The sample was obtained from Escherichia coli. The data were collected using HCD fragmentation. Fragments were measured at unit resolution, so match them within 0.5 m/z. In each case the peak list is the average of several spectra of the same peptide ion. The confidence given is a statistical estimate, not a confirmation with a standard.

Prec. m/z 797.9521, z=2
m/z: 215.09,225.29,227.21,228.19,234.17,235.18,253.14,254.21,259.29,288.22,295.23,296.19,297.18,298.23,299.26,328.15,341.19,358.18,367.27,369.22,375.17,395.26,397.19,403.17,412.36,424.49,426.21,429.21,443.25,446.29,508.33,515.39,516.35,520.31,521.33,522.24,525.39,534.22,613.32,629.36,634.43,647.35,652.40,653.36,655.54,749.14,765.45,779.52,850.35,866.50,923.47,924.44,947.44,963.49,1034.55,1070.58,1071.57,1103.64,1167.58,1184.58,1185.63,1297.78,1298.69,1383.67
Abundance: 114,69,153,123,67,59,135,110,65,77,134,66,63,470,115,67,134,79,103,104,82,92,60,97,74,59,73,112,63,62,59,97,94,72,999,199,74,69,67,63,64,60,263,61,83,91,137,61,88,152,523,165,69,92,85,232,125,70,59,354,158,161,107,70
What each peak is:
y5+: 515.39
y7+: 765.45
y8+: 866.50
y9+: 923.47
y10+: 1070.58
y11+: 1184.58
y12+: 1297.78
b3+: 298.23
b5+: 525.39
y6-NH3+: 629.36
y11-NH3+: 1167.58
b5-NH3+: 508.33
b6-NH3+: 655.54
y9+ 13C: 924.44
y10+ 13C: 1071.57
y11+ 13C: 1185.63
y12+ 13C: 1298.69
Sequences that fit: {"LAILNFGTL(+6)MPEAAK": 0.98}
PTMs: a heavy SILAC label on L9
Molecular formula: C67[13C]6H121N17O20S
Share of listed intensity explained: 37%
Backbone bonds with an ion: 7 of 14